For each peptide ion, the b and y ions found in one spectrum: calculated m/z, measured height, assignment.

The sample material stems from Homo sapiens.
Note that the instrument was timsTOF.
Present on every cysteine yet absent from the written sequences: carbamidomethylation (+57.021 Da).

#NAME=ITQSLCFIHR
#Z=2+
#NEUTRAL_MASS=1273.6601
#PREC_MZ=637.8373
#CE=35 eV
m/z          Int.         ion
======================================
312.178      0.301        y(2)
425.262      0.858        y(3)
430.230      0.858        b(4)
572.330      0.628        y(4)
732.361      0.407        y(5)
845.445      0.982        y(6)
932.477      1.000        y(7)
1060.536     0.655        y(8)
1161.583     0.230        y(9)
END

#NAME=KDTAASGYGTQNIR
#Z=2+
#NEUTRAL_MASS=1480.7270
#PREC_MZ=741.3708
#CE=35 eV
m/z          Int.         ion
======================================
244.129      1.000        b(2)
402.246      0.449        y(3)
487.251      1.000        b(5)
574.283      0.202        b(6)
631.305      0.725        b(7)
688.374      0.504        y(6)
794.368      0.688        b(8)
851.437      0.651        y(7)
908.458      0.743        y(8)
995.490      0.404        y(9)
1066.528     0.780        y(10)
1137.565     0.266        y(11)
1307.623     0.284        b(13)
END

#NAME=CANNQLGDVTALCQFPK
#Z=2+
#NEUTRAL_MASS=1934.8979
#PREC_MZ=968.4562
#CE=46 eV
m/z          Int.         ion
======================================
346.118      0.565        b(3)
391.234      0.664        y(3)
460.161      0.229        b(4)
519.293      0.382        y(4)
588.219      0.756        b(5)
679.323      0.687        y(5)
701.304      0.595        b(6)
758.325      0.374        b(7)
792.407      0.092        y(6)
863.444      1.000        y(7)
873.352      0.252        b(8)
964.492      0.534        y(8)
1178.587     0.321        y(10)
1235.609     0.420        y(11)
1257.589     0.183        b(12)
1348.693     0.321        y(12)
END

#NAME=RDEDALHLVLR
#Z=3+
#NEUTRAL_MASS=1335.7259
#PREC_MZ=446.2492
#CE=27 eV
m/z          Int.         ion
======================================
288.203      0.317        y(2)
319.211      0.438        y(5)^2
387.271      0.505        y(3)
401.178      0.409        b(3)
500.355      1.000        y(4)
516.205      0.399        b(4)
587.242      0.836        b(5)
637.414      0.260        y(5)
700.326      0.423        b(6)
750.498      0.221        y(6)
821.536      0.375        y(7)
837.385      0.149        b(7)
END

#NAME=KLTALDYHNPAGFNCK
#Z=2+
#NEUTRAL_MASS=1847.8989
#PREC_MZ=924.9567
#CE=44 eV
m/z          Int.         ion
======================================
625.276      0.946        y(5)
696.313      1.000        y(6)
793.366      0.797        y(7)
907.409      0.811        y(8)
942.504      0.757        b(8)
1044.468     0.865        y(9)
1153.600     0.689        b(10)
END

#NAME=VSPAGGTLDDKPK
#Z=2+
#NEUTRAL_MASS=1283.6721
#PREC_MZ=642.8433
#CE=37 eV
m/z          Int.         ion
======================================
244.166      0.689        y(2)
372.261      0.571        y(3)
602.314      0.681        y(5)
715.398      0.378        y(6)
816.446      0.235        y(7)
873.468      0.529        y(8)
930.489      1.000        y(9)
1001.526     0.487        y(10)
1098.579     0.353        y(11)
END

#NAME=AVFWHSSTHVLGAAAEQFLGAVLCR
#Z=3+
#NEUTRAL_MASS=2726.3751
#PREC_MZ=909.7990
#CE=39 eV
m/z          Int.         ion
======================================
335.150      0.319        y(2)
448.234      0.647        y(3)
504.261      0.152        b(4)
576.783      0.314        b(10)^2
596.811      0.400        y(10)^2
618.339      0.305        y(5)
633.325      0.324        b(11)^2
641.319      0.176        b(5)
661.836      0.419        b(12)^2
675.361      0.738        y(6)
697.354      0.490        b(13)^2
732.873      0.219        b(14)^2
768.391      1.000        b(15)^2
788.419      0.200        y(15)^2
788.445      0.538        y(7)
832.913      0.224        b(16)^2
896.942      0.381        b(17)^2
935.513      0.490        y(8)
970.476      0.267        b(18)^2
1044.039     0.457        y(20)^2
1053.490     0.281        b(9)
1063.572     0.329        y(9)
1112.568     0.219        y(21)^2
1152.558     0.314        b(10)
1192.614     0.190        y(10)
1205.608     0.395        y(22)^2
1393.701     0.305        b(13)
END

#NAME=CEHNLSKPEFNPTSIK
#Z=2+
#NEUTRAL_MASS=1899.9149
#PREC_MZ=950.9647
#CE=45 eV
m/z          Int.         ion
======================================
541.182      0.350        b(4)
545.329      0.643        y(5)
654.266      0.386        b(5)
659.372      1.000        y(6)
741.298      0.171        b(6)
1032.536     0.714        y(9)
END

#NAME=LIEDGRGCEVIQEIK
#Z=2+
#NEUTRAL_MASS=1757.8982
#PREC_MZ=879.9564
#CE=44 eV
m/z          Int.         ion
======================================
260.197      0.520        y(2)
389.239      1.000        y(3)
517.298      0.309        y(4)
630.382      0.363        y(5)
729.451      0.245        y(6)
901.420      0.250        b(8)
1018.524     0.103        y(8)
1242.615     0.245        b(11)
1499.716     0.147        b(13)
END

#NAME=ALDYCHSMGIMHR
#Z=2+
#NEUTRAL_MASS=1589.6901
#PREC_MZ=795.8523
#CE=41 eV
m/z          Int.         ion
======================================
300.155      0.201        b(3)
312.178      0.437        y(2)
443.218      0.442        y(3)
463.219      0.246        b(4)
613.324      0.618        y(5)
623.249      0.573        b(5)
744.364      0.784        y(6)
760.308      0.241        b(6)
831.396      1.000        y(7)
847.340      0.628        b(7)
968.455      0.271        y(8)
978.381      0.266        b(8)
1128.486     0.216        y(9)
1279.527     0.121        b(11)
END